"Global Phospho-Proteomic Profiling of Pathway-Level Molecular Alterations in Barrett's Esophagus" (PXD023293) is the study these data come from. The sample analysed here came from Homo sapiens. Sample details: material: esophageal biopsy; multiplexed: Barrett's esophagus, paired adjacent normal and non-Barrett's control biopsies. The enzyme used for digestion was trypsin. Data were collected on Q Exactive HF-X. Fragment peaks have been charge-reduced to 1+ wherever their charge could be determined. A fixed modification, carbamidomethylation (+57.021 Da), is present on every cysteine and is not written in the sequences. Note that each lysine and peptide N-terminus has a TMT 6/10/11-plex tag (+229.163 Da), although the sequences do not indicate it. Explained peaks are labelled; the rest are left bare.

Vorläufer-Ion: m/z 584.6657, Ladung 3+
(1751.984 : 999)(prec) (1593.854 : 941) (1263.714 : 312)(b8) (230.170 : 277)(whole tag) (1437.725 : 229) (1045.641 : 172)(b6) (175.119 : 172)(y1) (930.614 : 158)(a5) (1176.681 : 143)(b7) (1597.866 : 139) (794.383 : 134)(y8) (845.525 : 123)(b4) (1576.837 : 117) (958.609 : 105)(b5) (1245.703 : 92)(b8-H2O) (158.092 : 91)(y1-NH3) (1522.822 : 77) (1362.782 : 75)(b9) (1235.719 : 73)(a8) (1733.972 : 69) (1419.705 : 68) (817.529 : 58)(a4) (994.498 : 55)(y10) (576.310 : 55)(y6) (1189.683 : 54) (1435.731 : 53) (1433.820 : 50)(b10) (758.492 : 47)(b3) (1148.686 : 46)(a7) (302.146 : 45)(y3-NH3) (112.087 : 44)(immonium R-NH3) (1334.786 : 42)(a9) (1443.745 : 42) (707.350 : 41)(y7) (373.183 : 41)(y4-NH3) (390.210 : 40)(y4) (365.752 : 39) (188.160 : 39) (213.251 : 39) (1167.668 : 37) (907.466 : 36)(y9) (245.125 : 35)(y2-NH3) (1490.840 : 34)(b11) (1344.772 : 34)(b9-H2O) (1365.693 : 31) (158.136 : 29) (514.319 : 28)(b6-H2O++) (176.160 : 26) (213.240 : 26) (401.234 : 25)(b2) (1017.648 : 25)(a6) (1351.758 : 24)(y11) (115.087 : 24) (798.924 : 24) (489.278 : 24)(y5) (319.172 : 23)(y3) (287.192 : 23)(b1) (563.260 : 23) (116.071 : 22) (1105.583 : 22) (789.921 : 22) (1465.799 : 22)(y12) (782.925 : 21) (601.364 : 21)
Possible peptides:
* GNKSISMSVAGSR, 99%
Mods: only the fixed ones | Formula: C67[13C]8H132N20[15N]2O23S | Explained intensity: 63% | Bonds covered: 12 of 12 | Neutral mass: 1750.975 Da | Residues whose order the peaks leave open: none